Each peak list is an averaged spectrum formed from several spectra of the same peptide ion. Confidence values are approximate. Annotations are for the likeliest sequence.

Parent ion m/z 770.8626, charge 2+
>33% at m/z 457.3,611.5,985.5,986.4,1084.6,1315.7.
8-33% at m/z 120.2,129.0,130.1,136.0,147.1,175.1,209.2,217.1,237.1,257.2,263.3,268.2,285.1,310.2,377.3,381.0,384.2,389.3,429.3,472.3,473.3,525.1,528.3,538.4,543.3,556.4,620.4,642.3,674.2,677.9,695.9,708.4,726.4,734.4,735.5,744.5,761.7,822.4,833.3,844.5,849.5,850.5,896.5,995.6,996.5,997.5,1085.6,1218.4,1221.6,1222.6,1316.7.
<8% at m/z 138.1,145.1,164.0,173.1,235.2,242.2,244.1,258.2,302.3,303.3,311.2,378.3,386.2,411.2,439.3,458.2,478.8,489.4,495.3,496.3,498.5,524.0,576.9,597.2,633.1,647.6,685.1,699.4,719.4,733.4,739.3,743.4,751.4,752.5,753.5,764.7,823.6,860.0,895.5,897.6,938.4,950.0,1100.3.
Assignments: 120.2 = imm. F, 136.0 = imm. Y, 145.1 = a2, 173.1 = b2, 302.3 = b3-H2O, 389.3 = y4, 429.3 = a4, 439.3 = b4-H2O, 457.3 = b4, 458.2 = b4+i, 528.3 = a5 or y5-NH3, 538.4 = b5-H2O, 556.4 = b5, 611.5 = y10(2+), 685.1 = y11(2+), 708.4 = y6, 719.4 = b6, 726.4 = b12(2+) or y12-H2O(2+), 822.4 = y7, 823.6 = y7+i, 833.3 = b7, 985.5 = y8, 986.4 = y8+i, 1084.6 = y9, 1085.6 = y9+i, 1221.6 = y10, 1222.6 = y10+i
Potential peptides:
1) ATFHVYNYRPSDA [firm, 99%]
Theoretical neutral mass: 1539.7106 Da | Share of listed intensity explained: 44% | Order not fixed by the main ion series: A1-T2, Y8-R9, P10-A13

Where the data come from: The biological source of the sample is Zea mays. Fragment ions were generated by HCD. Fragment tolerance: 0.5 m/z.